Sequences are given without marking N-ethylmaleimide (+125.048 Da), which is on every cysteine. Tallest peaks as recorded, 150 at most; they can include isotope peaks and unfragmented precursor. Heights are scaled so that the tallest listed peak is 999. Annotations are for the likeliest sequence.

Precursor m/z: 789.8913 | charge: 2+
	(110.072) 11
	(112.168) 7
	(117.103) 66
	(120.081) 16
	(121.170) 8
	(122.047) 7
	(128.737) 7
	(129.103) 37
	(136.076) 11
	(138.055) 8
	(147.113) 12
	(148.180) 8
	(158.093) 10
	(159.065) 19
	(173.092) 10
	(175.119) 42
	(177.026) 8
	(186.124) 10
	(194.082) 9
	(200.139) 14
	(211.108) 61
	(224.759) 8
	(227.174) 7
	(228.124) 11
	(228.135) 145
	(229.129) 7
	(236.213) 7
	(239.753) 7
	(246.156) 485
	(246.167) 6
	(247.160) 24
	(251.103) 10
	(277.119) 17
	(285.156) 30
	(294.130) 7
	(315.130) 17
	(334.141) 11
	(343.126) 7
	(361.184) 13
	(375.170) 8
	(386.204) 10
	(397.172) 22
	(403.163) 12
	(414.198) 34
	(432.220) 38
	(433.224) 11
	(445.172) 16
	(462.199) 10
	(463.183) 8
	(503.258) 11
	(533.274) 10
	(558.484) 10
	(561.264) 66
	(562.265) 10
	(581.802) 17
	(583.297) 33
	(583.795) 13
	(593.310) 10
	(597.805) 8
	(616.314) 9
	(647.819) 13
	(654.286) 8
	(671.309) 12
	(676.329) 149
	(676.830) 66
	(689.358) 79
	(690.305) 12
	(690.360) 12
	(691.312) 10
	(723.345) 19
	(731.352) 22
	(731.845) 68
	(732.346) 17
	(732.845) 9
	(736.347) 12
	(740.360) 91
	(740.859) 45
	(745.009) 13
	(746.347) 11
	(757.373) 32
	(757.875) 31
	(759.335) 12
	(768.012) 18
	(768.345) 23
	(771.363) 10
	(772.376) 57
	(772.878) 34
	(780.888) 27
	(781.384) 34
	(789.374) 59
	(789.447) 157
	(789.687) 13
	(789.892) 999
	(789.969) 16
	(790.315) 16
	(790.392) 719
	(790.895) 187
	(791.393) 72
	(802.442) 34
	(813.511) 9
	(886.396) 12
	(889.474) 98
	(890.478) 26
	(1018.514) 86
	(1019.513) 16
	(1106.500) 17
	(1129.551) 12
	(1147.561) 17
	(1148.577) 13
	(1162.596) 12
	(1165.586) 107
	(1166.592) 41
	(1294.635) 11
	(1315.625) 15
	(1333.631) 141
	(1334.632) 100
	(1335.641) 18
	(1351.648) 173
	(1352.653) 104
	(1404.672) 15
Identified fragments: y(1) +R = 175.119 | y(2) +A = 246.156 | y(3) +D = 361.184 | y(4) +A = 432.220 | y(6) +KE = 689.358 | y(7) +L = 802.442 | y(8) +S = 889.474 | y(10) +FE = 1165.586 | y(10)²⁺ = 583.297 | y(11) +E = 1294.635 | y(11)²⁺ = 647.819 | y(12) +G = 1351.648 | y(12)²⁺ = 676.329 | y(13)²⁺ +Q = 740.360 | b(2) +VQ = 228.135 | b(3) +G = 285.156 | b(4) +E = 414.198 | b(5) +F = 561.264 | b(6) +E = 690.305 | b(9) +SLK = 1018.514 | b(10) +E = 1147.561 | b(12) +AD = 1333.631 | b(13) +A = 1404.672 | y(1)-NH3 = 158.093 | y(13)-H2O²⁺ = 731.352 | y(13)-NH3²⁺ = 731.845 | b(2)-NH3 = 211.108 | b(4)-NH3 = 397.172 | b(7)-H2O = 759.335 | b(10)-H2O = 1129.551 | b(12)-H2O = 1315.625 | a(2) = 200.139 | a(4) = 386.204 | a(5) = 533.274 | p-H2O²⁺ = 780.888 | p-NH3²⁺ = 781.384 | p²⁺ = 789.892 | EF internal = 277.119 | QGE internal = 315.130 | GEF internal = 334.141 | QGEF internal = 462.199 | GEFE internal = 463.183 | imm F = 120.081 | y(2) iso1 = 247.160 | y(4) iso1 = 433.224 | b(5) iso1 = 562.265 | y(10)²⁺ iso1 = 583.795 | y(12)²⁺ iso1 = 676.830 | y(6) iso1 = 690.360 | b(6) iso1 = 691.312 | y(13)-NH3²⁺ iso1 = 732.346 | y(13)-NH3²⁺ iso2 = 732.845 | y(13)²⁺ iso1 = 740.859 | p²⁺ iso1 = 790.392 | p²⁺ iso2 = 790.895 | p²⁺ iso3 = 791.393 | y(8) iso1 = 890.478 | b(9) iso1 = 1019.513 | y(10) iso1 = 1166.592 | b(12) iso1 = 1334.632 | b(12) iso2 = 1335.641 | y(12) iso1 = 1352.653
Possible peptides: {"VQGEFESLKEADAR": "99%"}
Formula: C67H107N19O25 | Error: -0.3 ppm | Intensity explained: 83% | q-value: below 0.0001 | Observed mass: 1577.768 Da

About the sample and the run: Sample organism: Drosophila melanogaster. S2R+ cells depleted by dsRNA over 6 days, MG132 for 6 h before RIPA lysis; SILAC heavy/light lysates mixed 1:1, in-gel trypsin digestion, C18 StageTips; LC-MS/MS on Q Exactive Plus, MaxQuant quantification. Experimental condition: strain: S2R+; material: cells; genotype: control knockdown (lacZ dsRNA). Peptides were generated by digestion with trypsin. Fragment spectra were generated by HCD and measured on Q Exactive Plus.